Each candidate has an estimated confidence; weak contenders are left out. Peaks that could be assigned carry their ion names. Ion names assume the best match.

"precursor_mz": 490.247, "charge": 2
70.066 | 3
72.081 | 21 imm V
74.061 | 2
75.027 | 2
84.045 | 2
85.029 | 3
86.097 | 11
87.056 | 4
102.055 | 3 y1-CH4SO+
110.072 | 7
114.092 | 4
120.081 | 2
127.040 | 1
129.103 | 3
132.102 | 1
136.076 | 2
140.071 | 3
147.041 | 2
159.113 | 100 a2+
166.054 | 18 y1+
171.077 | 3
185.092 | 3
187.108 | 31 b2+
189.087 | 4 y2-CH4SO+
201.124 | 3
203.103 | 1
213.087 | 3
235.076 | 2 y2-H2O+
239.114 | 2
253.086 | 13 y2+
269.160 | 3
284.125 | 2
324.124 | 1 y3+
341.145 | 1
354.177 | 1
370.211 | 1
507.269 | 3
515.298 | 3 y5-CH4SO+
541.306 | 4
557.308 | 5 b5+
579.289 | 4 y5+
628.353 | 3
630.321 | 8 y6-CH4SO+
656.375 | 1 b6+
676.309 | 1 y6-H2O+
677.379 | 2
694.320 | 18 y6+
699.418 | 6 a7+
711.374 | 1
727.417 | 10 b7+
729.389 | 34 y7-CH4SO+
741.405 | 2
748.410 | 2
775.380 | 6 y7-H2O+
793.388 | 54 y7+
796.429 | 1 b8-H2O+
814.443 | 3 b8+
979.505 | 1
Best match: SVVDRVASM[+15.9949] [99%]
Chemical formula: C39H70N12O15S
Theoretical neutral mass: 978.4804 Da
Matched intensity: 79%
Bonds covered: 7 of 8
Protein match: Perilipin-3 (PLIN3, O60664)
Protein positions: 24-32
Species: Homo sapiens

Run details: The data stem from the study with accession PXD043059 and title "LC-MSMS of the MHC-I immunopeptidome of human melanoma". Species: Homo sapiens. Experimental condition: extract: MHC class I immunoprecipitated peptides. No digest: the peptides were measured without adding a protease. The instrument was orbitrap.